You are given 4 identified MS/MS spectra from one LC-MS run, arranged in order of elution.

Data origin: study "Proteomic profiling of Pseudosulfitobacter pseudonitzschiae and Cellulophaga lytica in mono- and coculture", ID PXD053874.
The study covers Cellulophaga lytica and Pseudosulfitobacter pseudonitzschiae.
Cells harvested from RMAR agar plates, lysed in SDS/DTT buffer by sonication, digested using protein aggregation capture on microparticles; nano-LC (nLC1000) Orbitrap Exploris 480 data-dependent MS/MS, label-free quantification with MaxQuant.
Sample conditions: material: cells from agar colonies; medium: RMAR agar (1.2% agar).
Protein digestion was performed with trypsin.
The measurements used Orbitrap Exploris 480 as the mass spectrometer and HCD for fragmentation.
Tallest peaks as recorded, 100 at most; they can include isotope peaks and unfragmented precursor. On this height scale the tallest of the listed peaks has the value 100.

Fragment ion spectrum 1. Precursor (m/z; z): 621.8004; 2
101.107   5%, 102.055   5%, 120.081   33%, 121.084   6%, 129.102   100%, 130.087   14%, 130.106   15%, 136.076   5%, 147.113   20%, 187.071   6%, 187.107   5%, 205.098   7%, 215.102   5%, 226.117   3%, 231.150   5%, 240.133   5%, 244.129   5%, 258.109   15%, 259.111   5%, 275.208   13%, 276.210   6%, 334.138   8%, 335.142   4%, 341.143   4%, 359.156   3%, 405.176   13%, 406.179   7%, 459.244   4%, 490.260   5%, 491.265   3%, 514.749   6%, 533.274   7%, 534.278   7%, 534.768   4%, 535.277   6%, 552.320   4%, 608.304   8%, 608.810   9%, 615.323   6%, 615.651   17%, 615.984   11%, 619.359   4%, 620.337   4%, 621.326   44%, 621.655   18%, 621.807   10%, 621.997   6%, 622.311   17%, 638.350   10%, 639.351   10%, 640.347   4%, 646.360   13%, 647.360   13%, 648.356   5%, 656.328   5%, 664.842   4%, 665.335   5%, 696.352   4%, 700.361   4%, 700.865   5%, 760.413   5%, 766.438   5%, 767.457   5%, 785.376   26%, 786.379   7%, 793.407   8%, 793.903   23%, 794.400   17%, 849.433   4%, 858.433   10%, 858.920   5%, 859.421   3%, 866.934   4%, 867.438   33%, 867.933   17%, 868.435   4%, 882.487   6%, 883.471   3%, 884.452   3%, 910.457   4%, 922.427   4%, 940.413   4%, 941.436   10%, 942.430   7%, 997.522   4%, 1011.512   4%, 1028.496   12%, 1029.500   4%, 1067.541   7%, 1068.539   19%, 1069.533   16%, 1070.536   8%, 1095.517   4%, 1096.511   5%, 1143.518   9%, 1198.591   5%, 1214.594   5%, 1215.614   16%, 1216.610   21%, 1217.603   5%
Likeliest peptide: VDSGVYYHFR
ID confidence: highly likely, 90%
Marked peaks: [(459.24, "y3"), (785.38, "y5"), (884.45, "y6"), (1028.50, "y8"), (514.75, "y8++"), (1143.52, "y9"), (215.10, "b2"), (359.16, "b4"), (341.14, "b4-H2O"), (187.11, "a2"), (120.08, "F immonium"), (136.08, "Y immonium"), (121.08, "F immonium isotope"), (786.38, "y5 isotope"), (1029.50, "y8 isotope")]

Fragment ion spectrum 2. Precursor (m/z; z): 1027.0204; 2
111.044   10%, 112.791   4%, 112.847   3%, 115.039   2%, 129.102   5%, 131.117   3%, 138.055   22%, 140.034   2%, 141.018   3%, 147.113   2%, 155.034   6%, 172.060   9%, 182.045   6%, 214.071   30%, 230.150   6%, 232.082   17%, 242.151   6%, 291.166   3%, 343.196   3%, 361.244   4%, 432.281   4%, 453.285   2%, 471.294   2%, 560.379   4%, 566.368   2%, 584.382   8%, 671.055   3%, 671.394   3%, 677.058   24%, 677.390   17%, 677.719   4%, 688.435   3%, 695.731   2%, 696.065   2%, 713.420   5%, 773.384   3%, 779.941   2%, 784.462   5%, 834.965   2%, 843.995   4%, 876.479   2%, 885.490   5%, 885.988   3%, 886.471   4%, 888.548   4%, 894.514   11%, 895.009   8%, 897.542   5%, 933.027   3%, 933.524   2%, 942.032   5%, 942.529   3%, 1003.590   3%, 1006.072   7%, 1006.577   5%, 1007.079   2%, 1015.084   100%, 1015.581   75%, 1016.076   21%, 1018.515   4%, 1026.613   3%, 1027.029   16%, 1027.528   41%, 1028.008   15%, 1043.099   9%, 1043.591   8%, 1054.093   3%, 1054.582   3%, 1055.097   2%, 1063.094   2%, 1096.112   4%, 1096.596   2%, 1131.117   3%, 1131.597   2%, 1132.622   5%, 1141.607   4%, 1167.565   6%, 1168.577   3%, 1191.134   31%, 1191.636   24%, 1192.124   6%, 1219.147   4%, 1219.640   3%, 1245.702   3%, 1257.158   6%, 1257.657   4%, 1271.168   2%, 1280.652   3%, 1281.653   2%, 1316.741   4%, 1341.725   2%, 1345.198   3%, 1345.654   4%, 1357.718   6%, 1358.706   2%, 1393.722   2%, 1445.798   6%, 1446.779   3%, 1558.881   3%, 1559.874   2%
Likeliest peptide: KEESWLISSNNFDVIGSK
ID confidence: highly likely, 90%
Marked peaks: [(147.11, "y1"), (291.17, "y3"), (1167.57, "y11"), (1280.65, "y12"), (1393.72, "y13"), (773.38, "b6"), (886.47, "b7"), (129.10, "y1-H2O"), (230.15, "a2"), (1168.58, "y11 isotope"), (1281.65, "y12 isotope")]

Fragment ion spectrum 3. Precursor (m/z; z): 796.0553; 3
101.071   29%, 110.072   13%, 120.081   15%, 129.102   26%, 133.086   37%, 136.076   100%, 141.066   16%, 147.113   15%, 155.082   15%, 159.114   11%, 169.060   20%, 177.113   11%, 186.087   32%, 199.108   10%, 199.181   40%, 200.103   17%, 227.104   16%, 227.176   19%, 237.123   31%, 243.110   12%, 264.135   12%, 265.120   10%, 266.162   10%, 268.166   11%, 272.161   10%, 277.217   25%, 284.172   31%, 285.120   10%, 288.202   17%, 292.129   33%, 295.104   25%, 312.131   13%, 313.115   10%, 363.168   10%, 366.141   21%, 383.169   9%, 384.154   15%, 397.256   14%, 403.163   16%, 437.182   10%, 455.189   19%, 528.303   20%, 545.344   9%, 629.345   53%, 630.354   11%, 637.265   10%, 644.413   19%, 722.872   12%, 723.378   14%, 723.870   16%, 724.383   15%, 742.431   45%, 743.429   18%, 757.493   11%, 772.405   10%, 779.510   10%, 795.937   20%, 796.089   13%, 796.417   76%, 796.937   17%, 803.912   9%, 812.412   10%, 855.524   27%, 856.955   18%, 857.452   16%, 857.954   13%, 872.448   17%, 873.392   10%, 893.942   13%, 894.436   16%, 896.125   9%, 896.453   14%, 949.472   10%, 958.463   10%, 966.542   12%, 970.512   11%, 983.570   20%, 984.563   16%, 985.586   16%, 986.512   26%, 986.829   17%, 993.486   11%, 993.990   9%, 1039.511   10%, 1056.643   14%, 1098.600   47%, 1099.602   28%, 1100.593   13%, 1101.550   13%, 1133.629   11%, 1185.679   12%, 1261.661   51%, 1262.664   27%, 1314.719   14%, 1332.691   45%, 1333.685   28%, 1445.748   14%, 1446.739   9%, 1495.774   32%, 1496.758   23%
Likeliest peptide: ANGSAAQYQYAYDQLLTMLHK
ID confidence: almost certain, 99%
Marked peaks: [(147.11, "y1"), (284.17, "y2"), (397.26, "y3"), (528.30, "y4"), (629.35, "y5"), (742.43, "y6"), (855.52, "y7"), (983.57, "y8"), (1098.60, "y9"), (1261.66, "y10"), (1332.69, "y11"), (1495.77, "y12"), (812.41, "y13++"), (893.94, "y14++"), (993.49, "y16++"), (186.09, "b2"), (243.11, "b3"), (129.10, "y1-H2O"), (266.16, "y2-H2O"), (966.54, "y8-NH3"), (803.91, "y13-NH3++"), (169.06, "b2-NH3"), (312.13, "b4-H2O"), (313.12, "b4-NH3"), (383.17, "b5-H2O"), (384.15, "b5-NH3"), (455.19, "b6-NH3"), (873.39, "b9-H2O"), (199.18, "int LL-CO"), (200.10, "int AQ"), (227.18, "int LL"), (264.14, "int QY-CO"), (292.13, "int QY"), (363.17, "int AQY"), (101.07, "Q immonium"), (110.07, "H immonium"), (136.08, "Y immonium"), (630.35, "y5 isotope"), (743.43, "y6 isotope"), (894.44, "y14++ isotope"), (993.99, "y16++ isotope"), (1099.60, "y9 isotope"), (1262.66, "y10 isotope"), (1333.69, "y11 isotope")]

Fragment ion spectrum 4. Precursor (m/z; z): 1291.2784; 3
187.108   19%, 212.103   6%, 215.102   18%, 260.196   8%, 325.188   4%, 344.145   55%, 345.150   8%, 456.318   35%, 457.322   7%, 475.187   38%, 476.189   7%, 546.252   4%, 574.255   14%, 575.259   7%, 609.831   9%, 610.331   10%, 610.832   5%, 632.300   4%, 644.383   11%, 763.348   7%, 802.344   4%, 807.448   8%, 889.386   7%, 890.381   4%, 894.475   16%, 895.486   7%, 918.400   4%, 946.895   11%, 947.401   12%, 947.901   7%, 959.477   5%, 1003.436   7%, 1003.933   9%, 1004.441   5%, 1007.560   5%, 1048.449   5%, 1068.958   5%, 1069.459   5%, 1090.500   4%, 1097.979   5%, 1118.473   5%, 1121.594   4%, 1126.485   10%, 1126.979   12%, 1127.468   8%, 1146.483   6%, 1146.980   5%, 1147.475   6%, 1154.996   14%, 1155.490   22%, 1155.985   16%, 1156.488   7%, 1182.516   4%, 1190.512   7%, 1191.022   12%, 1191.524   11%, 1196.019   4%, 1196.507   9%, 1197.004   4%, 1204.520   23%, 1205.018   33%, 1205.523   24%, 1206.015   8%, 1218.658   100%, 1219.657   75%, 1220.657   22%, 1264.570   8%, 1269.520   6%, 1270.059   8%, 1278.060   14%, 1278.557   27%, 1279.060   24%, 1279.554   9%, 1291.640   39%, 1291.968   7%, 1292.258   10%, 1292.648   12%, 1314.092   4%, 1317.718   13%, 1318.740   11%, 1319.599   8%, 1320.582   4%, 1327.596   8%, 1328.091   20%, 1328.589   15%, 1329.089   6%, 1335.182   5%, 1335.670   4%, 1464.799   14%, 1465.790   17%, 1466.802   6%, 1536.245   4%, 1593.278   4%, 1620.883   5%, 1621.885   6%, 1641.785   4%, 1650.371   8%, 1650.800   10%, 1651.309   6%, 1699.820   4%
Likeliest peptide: DVEMVNNSEADWHHIDIMDGVFVPNISYGMPVLK
ID confidence: almost certain, 99%
Marked peaks: [(260.20, "y2"), (456.32, "y4"), (644.38, "y6"), (807.45, "y7"), (894.48, "y8"), (1007.56, "y9"), (1121.59, "y10"), (1218.66, "y11"), (609.83, "y11++"), (1317.72, "y12"), (1464.80, "y13"), (1620.88, "y15"), (215.10, "b2"), (344.15, "b3"), (475.19, "b4"), (574.26, "b5"), (802.34, "b7"), (889.39, "b8"), (946.90, "b16++"), (1003.44, "b17++"), (1068.96, "b18++"), (1126.49, "b19++"), (1155.00, "b20++"), (1204.52, "b21++"), (1278.06, "b22++"), (1327.60, "b23++"), (1146.48, "b20-NH3++"), (1269.52, "b22-NH3++"), (187.11, "a2"), (212.10, "int PN"), (325.19, "int PNI"), (632.30, "int PNISYG"), (345.15, "b3 isotope"), (457.32, "y4 isotope"), (476.19, "b4 isotope"), (575.26, "b5 isotope"), (610.33, "y11++ isotope"), (610.83, "y11++ 2nd isotope"), (895.49, "y8 isotope"), (947.40, "b16++ isotope"), (947.90, "b16++ 2nd isotope"), (1003.93, "b17++ isotope"), (1004.44, "b17++ 2nd isotope"), (1069.46, "b18++ isotope"), (1126.98, "b19++ isotope"), (1146.98, "b20-NH3++ isotope"), (1147.48, "b20-NH3++ 2nd isotope"), (1155.49, "b20++ isotope"), (1155.99, "b20++ 2nd isotope"), (1156.49, "b20++ 3rd isotope"), (1205.02, "b21++ isotope"), (1205.52, "b21++ 2nd isotope"), (1206.02, "b21++ 3rd isotope"), (1219.66, "y11 isotope"), (1220.66, "y11 2nd isotope"), (1278.56, "b22++ isotope"), (1279.06, "b22++ 2nd isotope"), (1279.55, "b22++ 3rd isotope"), (1328.09, "b23++ isotope"), (1328.59, "b23++ 2nd isotope"), (1329.09, "b23++ 3rd isotope"), (1465.79, "y13 isotope"), (1466.80, "y13 2nd isotope"), (1621.89, "y15 isotope")]